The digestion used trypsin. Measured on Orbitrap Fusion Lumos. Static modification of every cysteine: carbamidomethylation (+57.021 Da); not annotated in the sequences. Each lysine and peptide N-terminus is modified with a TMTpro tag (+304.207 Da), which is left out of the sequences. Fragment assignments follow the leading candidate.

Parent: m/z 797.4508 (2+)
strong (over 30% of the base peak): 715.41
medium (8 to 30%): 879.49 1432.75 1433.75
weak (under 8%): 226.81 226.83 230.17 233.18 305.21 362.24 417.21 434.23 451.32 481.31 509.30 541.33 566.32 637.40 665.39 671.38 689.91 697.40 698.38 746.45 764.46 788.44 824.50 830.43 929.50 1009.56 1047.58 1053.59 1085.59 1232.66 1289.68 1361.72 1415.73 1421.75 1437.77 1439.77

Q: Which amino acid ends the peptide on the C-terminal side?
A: Arginine (R).

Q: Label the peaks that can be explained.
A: 715.41 y7, 879.49 b6, 665.39 b4, 764.46 b5, 566.32 b3, 362.24 b1, 509.30 b2, 697.40 y7-H2O, 698.38 y7-NH3, 1047.58 b8, 305.21 whole tag, 1085.59 y11, 1232.66 y12, 929.50 y9, 434.23 y4, 637.40 a4, 788.44 precursor-H2O++, 481.31 a2, 830.43 y8, 417.21 y4-NH3, 746.45 b5-H2O

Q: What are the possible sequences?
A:
- GFGVVDPAISTAR, probability 0.99

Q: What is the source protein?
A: PilZ domain-containing protein (Bd2524, Q6MK86), residues 84 to 96.